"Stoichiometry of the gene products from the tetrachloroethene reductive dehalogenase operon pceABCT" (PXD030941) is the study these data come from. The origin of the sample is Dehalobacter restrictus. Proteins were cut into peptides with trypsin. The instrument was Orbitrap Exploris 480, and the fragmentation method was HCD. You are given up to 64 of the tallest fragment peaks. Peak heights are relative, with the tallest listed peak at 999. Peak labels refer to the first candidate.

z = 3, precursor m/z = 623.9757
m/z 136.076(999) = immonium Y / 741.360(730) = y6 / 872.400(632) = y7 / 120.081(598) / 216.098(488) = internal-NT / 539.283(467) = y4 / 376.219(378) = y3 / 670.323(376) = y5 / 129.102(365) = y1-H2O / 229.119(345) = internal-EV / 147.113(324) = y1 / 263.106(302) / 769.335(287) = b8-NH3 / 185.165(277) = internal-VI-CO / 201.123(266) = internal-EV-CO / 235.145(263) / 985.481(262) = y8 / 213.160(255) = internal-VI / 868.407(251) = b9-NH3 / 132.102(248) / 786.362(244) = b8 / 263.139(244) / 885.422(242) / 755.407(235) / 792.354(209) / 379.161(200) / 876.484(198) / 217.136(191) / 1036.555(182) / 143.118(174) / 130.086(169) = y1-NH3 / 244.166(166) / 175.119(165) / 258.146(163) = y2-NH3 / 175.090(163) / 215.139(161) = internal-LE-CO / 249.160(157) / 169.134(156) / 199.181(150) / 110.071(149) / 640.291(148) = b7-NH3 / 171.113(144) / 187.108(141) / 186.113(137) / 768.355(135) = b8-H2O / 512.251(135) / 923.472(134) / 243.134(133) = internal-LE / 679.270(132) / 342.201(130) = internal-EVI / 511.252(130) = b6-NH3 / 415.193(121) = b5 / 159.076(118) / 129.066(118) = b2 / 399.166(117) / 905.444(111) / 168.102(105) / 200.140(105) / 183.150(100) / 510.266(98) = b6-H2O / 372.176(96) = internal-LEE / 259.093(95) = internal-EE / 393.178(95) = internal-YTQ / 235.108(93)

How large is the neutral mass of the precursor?
1868.905 Da, found by subtracting 1.00728 from the m/z and multiplying the difference by 3.

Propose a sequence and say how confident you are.
AGNTALEEVIMAMYTQK
How sure: confident, 99%

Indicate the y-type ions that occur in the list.
y1, y3, y4, y5, y6, y7 and y8.